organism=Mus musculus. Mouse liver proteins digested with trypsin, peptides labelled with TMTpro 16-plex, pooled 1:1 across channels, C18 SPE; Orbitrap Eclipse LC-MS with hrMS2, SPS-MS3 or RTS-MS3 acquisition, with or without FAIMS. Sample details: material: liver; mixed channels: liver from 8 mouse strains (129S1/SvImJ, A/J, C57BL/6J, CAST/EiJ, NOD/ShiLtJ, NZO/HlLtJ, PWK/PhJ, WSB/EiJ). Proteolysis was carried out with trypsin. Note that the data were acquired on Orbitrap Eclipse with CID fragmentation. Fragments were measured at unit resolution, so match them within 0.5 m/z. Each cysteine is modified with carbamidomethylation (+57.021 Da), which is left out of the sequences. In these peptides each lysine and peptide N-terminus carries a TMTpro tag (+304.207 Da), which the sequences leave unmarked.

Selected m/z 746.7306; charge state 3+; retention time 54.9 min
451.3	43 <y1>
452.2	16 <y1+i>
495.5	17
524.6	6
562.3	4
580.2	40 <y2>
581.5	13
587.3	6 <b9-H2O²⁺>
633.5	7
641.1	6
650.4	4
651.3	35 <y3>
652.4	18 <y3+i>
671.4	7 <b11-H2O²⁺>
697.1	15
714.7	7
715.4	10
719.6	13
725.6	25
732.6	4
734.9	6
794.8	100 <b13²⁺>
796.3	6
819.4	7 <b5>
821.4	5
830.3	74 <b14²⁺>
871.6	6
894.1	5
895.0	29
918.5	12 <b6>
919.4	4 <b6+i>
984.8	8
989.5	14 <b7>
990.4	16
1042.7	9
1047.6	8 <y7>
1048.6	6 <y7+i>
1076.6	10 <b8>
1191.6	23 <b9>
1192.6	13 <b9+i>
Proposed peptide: EAGEQVASS[+27.9949]PAEVAEK
ID confidence: 0.80
Alternatives: EAGEQVAS[+27.9949]SPAEVAEK, probability 0.05
Positional isomers that this scan does not fully resolve.
Source protein: 3-hydroxyisobutyrate dehydrogenase, mitochondrial (Hibadh, Q99L13)
Position in protein: 79-94
Taxon: Mus musculus
Precursor neutral mass: 2237.170 Da